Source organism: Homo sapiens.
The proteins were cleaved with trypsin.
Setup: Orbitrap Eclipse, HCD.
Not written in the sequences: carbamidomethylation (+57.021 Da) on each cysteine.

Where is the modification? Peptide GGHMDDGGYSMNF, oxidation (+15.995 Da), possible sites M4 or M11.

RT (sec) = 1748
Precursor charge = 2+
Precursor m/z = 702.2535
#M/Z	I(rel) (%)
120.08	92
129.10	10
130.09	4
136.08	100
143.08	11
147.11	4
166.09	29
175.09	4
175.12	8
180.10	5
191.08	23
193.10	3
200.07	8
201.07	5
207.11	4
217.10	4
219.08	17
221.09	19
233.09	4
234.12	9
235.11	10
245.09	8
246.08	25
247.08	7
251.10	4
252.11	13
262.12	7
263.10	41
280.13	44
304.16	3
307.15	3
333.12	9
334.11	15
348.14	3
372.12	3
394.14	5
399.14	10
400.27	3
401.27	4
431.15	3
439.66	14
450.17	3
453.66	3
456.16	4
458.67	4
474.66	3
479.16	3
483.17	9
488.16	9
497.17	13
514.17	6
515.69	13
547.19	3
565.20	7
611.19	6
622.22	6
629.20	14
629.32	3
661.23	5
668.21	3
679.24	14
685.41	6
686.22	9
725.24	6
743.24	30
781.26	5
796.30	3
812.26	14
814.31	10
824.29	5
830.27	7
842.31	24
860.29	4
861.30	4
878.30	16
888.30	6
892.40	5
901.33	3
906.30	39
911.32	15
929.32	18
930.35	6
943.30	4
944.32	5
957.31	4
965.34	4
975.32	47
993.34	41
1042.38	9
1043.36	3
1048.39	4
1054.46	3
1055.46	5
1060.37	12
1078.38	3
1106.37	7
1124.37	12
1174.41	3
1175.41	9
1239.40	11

ion(s): b8 at 743.24, b9 at 906.30 and b10 at 993.34 | fits: M4 | does not fit: M11. The modification lies on M4, hence GGHM(+15.99)DDGGYSMNF.

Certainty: 0.99
Peak labels: y1 166.09 | y2 280.13 | b3 252.11 | b4 399.14 | b5 514.17 | b6 629.20 | b7 686.22 | b8 743.24 | b8++ 372.12 | b9 906.30 | b9++ 453.66 | b10 993.34 | b10++ 497.17 | y2-H2O 262.12 | y2-NH3 263.10 | y3-NH3 394.14 | b5-CH4SO 450.17 | b6-CH4SO 565.20 | b6-H2O 611.19 | b7-CH4SO 622.22 | b7-H2O 668.21 | b8-CH4SO 679.24 | b8-H2O 725.24 | b9-CH4SO 842.31 | b9-H2O 888.30 | b10-H2O 975.32 | b10-H2O++ 488.16 | b11-CH4SO 1060.37 | b11-H2O 1106.37 | a10 965.34 | internal-SM-CO 191.08 | internal-GY-CO 193.10 | internal-SM-H2O 201.07 | internal-SM 219.08 | internal-GY 221.09 | internal-YS-H2O 233.09 | internal-YS 251.10 | internal-SMN 333.12 | F immonium 120.08 | Y immonium 136.08